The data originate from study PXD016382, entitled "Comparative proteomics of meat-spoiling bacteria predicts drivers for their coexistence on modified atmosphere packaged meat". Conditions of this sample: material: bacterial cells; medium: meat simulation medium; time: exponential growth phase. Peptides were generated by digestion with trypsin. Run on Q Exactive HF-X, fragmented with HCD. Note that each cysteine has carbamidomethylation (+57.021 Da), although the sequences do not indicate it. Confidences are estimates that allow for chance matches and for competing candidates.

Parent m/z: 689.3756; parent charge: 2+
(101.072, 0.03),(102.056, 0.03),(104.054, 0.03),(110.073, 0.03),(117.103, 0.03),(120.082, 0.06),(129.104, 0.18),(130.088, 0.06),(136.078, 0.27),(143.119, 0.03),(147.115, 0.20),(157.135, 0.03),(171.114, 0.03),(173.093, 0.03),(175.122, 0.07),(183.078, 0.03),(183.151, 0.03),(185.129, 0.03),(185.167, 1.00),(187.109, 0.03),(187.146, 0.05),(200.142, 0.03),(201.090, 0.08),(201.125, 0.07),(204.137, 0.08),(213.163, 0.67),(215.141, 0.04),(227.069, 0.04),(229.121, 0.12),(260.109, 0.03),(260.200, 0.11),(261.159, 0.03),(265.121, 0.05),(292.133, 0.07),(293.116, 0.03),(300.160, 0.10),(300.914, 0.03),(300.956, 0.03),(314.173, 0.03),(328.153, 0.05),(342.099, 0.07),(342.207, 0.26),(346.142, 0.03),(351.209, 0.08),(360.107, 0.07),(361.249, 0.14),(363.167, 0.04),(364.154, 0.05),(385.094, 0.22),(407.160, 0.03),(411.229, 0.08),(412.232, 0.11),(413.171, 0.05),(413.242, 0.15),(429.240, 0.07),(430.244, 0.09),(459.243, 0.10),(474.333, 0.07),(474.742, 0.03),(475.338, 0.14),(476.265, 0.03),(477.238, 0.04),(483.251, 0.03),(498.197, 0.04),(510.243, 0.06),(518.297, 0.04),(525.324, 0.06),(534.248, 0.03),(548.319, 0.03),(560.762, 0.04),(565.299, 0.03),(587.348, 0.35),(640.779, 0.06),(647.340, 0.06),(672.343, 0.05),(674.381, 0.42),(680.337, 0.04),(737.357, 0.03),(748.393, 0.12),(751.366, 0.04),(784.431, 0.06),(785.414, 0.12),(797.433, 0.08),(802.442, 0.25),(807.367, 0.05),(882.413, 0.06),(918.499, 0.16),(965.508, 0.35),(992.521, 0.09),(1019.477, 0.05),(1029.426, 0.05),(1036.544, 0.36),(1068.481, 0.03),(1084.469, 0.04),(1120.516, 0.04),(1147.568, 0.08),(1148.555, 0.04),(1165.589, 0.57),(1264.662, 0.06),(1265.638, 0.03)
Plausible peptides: {"IVEAYQSPETIK": "secure"}
Elemental formula: C62H100N14O21 | Intensity explained: 65% | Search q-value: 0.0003
Peaks accounted for: [(185.167, "a2"), (213.163, "b2"), (1165.589, "y10"), (674.381, "y6"), (1036.544, "y9"), (587.348, "y5"), (965.508, "y8"), (136.078, "Y immonium"), (342.207, "b3"), (802.442, "y7"), (147.115, "y1"), (129.104, "y1-H2O"), (413.242, "b4"), (361.249, "y3"), (785.414, "y7-NH3"), (229.121, "int VE"), (260.200, "y2"), (300.160, "int VEA"), (1147.568, "y10-H2O"), (201.090, "int EA"), (292.133, "int YQ"), (201.125, "int VE-CO"), (130.088, "y1-NH3"), (1264.662, "y11"), (784.431, "y7-H2O"), (364.154, "int EAY"), (328.153, "int PET"), (187.146, "int TI-CO"), (1148.555, "y10-NH3"), (215.141, "int TI"), (474.742, "y8-NH3^2"), (346.142, "int EAY-H2O"), (101.072, "Q immonium"), (173.093, "int EA-CO"), (102.056, "E immonium"), (183.078, "int EA-H2O")]
Likely co-fragmented peptide: VCTHMADVDFGK [z=2] - y2 204.137, b2 260.109, y3 351.209, y6 680.337, y8 882.413, y9 1019.477, b9 1029.426, y10 1120.516